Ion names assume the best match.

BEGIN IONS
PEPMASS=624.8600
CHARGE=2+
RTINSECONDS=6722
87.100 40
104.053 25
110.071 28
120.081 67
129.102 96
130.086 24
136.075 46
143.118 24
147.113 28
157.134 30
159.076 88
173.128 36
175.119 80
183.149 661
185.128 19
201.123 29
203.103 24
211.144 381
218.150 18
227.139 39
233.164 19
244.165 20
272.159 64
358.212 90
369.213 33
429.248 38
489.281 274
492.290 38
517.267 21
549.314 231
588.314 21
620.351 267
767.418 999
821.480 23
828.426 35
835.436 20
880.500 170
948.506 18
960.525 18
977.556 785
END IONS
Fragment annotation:
ion	m/z
y1 +R	175.119
y4 +GFI	492.290
y5 +G	549.314
y6 +A	620.351
y7 +F	767.418
y8 +I	880.500
y9 +P	977.556
y9++	489.281
b2 +TG	159.076
b3 +I	272.159
b4 +P	369.213
y9-NH3	960.525
a3	244.165
int(IP-CO)	183.149
int(IP)	211.144
int(PIF)	358.212
int(PIFA)	429.248
imm. F	120.081
Candidates:
#1 TGIPIFAGGFIR 0.99
PTMs: none; Chemical formula: C60H93N15O14; Monoisotopic mass: 1247.7026 Da; Precursor error: +2.2 ppm; Measured neutral mass: 1247.705 Da

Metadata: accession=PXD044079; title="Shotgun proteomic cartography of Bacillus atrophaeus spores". Species: Bacillus atrophaeus ATCC 9372. Recorded for this sample: strain: ATCC 9372; material: spores; extract: SDS-PAGE single band, trypsin digest. Proteolytic enzyme: trypsin. Spectra from Q Exactive HF.